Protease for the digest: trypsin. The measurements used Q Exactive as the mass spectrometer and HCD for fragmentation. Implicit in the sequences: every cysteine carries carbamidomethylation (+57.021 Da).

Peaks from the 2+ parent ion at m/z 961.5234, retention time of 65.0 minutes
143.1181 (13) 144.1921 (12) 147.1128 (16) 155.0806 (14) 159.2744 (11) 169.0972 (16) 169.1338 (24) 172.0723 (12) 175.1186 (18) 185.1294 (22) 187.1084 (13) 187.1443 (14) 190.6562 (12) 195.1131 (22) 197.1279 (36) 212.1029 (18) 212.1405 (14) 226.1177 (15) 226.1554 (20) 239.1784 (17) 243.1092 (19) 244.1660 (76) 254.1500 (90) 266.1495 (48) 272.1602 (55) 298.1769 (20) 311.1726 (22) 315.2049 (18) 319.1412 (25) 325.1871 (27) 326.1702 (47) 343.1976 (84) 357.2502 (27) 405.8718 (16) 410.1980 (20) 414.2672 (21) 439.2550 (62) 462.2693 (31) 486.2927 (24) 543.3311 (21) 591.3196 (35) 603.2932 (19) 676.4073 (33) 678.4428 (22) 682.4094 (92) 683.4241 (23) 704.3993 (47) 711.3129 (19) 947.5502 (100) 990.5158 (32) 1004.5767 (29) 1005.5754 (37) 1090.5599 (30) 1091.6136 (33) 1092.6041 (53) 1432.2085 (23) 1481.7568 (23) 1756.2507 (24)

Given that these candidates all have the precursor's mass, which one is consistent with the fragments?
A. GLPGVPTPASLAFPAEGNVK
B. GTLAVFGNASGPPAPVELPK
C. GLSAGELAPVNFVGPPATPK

GTLAVFGNASGPPAPVELPK, candidate B. Matching the b and y ions to the spectrum gives 2 for A, 10 for B and 3 for C.

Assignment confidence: 0.99
Assignments: 147.1128 is y1+ +K, 244.1660 is y2+ +P, 357.2502 is y3+ +L, 486.2927 is y4+ +E, 682.4094 is y6+ +PV, 947.5502 is y9+ +PPA, 1004.5767 is y10+ +G, 1091.6136 is y11+ +S, 272.1602 is b3+ +GTL, 343.1976 is b4+ +A, 226.1554 is y2-H2O+, 254.1500 is b3-H2O+, 325.1871 is b4-H2O+, 315.2049 is a4+, 243.1092 is int. GNA, 266.1495 is int. PPA, 319.1412 is int. FGN, 326.1702 is int. PVE, 439.2550 is int. PVEL, 462.2693 is int. PPAPV, 1005.5754 is y10+ isotope